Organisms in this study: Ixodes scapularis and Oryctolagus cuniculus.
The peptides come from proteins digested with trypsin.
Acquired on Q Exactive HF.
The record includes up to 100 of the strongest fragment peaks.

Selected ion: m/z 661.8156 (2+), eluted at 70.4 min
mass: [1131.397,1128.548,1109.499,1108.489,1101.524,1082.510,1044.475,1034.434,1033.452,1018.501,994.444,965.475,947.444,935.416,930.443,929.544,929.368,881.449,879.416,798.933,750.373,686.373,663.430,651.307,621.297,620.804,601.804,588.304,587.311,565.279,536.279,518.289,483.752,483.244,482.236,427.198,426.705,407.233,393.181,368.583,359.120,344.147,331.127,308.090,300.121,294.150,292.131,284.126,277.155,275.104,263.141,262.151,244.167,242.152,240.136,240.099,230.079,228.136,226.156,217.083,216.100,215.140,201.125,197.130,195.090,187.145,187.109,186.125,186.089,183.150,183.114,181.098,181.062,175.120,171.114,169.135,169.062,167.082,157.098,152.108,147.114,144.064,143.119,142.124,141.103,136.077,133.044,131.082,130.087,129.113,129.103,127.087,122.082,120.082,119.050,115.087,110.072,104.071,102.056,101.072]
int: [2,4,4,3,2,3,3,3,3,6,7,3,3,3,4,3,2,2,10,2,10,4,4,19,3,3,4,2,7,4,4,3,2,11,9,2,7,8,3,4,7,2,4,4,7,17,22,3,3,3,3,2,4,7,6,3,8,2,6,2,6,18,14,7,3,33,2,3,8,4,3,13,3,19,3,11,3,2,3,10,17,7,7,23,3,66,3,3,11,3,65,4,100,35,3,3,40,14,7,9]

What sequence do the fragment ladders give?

The uncharged mass of the precursor at m/z 661.8156 (2+) is 1321.617 Da.

y series read C-terminus first; origin at water plus a proton (19.018):
y1 147.114: +128.096 = K
y2 294.150: +147.036 = M(+15.99)
y3 407.233: +113.083 = L/I
y4 536.279: +129.046 = E
y5 651.307: +115.028 = D
y6 750.373: +99.066 = V
y7 879.416: +129.043 = E
y8 994.444: +115.028 = D
y9 1108.489: +114.045 = N
The last y ion falls 214.13 short of MH+, which corresponds to possibly L/I + T

These singly charged ions give only part of the sequence: [214.13 Da]NDEVDELM(ox)K. Read L as L or I.

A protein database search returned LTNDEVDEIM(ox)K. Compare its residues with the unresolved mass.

214.13 Da is LT, whose residues add up to 214.132.
Whole peptide: calculated 1321.607 Da, measured 1321.617.

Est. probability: 0.99
Ion assignments: {"102.056": "imm. E", "129.103": "y1-H2O", "130.087": "y1-NH3", "147.114": "y1", "187.145": "a2", "197.130": "b2-H2O", "215.140": "b2", "294.150": "y2", "407.233": "y3", "536.279": "y4", "587.311": "y5-CH4SO", "651.307": "y5", "686.373": "y6-CH4SO", "750.373": "y6", "879.416": "y7", "930.443": "y8-CH4SO", "994.444": "y8", "1108.489": "y9", "1109.499": "y9 isotope"}